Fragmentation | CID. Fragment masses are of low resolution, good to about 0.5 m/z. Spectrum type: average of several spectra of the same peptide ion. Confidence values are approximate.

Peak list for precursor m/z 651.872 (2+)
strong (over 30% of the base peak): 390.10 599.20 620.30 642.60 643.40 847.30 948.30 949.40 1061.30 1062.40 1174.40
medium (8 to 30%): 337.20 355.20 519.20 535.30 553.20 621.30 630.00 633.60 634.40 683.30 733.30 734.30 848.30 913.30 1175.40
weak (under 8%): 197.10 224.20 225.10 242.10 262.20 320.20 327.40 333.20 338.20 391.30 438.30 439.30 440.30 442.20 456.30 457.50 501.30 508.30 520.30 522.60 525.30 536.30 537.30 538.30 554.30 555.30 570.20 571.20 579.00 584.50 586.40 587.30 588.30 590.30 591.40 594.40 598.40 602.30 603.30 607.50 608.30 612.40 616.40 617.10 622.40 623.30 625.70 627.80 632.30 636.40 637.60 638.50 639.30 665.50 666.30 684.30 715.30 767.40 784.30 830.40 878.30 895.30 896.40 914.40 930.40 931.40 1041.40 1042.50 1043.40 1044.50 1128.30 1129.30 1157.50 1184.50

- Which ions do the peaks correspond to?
  224.20  b2-H2O
242.10  b2
262.20  y2
333.20  y3
337.20  b3-H2O
355.20  b3
390.10  y4
391.30  y4 isotope
438.30  b4-H2O
456.30  b4
519.20  y5
520.30  y5 isotope
553.20  b5-NH3
554.30  b5-NH3 isotope
570.20  b5
571.20  b5 isotope
620.30  y6
621.30  y6 isotope
642.60  precursor-H2O++
666.30  b6-NH3
683.30  b6
684.30  b6 isotope
715.30  y7-H2O
733.30  y7
734.30  y7 isotope
767.40  b7-NH3
784.30  b7
847.30  y8
848.30  y8 isotope
913.30  b8
914.40  b8 isotope
930.40  y9-H2O
948.30  y9
949.40  y9 isotope
1041.40  b10
1042.50  b10 isotope
1043.40  y10-H2O
1061.30  y10
1062.40  y10 isotope
1157.50  y11-NH3
1174.40  y11
1175.40  y11 isotope

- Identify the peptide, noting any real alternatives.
  KIITNLTEGASR
Certainty: 99%

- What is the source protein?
  Signal recognition particle receptor FtsY (ftsY, P10121), residues 247 to 258.